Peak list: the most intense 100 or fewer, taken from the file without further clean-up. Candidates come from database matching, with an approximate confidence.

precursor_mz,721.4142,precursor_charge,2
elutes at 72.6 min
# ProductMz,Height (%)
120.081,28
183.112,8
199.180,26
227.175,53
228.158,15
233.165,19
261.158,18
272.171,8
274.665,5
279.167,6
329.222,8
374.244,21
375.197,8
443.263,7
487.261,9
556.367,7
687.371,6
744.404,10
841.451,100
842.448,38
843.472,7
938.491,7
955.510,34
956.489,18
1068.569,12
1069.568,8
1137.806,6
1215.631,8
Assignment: ILFLNPGSISQPR (confident, 99%)
Modified residues: none
Species: Streptococcus pneumoniae
Neutral mass: 1440.814 Da
Labelled peaks:
ion	m/z
y2 +PR	272.17
y4 +SQ	487.26
y6 +SI	687.37
y7 +G	744.40
y8 +P	841.45
y9 +N	955.51
y10 +L	1068.57
y11 +F	1215.63
b2 +IL	227.18
b3 +F	374.24
a2	199.18
LF-CO internal	233.17
LF internal	261.16
imm F	120.08
y8 M+1	842.45
y10 M+1	1069.57

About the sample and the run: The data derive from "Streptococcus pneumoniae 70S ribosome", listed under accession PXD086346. Organism of origin: Streptococcus pneumoniae TIGR4. Peptides were produced with trypsin as the protease. Spectra from Q Exactive HF.